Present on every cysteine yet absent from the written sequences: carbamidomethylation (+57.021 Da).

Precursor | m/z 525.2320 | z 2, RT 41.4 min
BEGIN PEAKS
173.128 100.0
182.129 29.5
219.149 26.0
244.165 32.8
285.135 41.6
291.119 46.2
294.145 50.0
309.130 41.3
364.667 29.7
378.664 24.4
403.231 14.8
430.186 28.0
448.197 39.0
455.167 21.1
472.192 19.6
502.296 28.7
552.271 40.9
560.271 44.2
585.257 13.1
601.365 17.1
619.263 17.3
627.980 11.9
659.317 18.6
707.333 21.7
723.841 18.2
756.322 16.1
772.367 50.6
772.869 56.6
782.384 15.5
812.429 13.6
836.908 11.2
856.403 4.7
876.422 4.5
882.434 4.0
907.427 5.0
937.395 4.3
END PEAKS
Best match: GNHYFHFQ
P(correct): 95%
Modified residues: none
Elemental formula: C50H60N14O12
Mass error: -2.0 ppm
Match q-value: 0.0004
Protein's organism: Salmo salar
Cleavage: one end was not made by the enzyme
Peak annotations: 291.119 b3-H2O, 294.145 y2, 309.130 b3, 378.664 b6^2+, 448.197 internal HYF, 455.167 b4-NH3, 472.192 b4, 585.257 internal HYFH, 619.263 b5, 756.322 b6

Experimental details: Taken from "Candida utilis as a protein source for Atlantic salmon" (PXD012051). Species of origin: Salmo salar. Sample conditions: material: blood plasma. Digestion was done with trypsin. For these measurements the instrument was Q Exactive.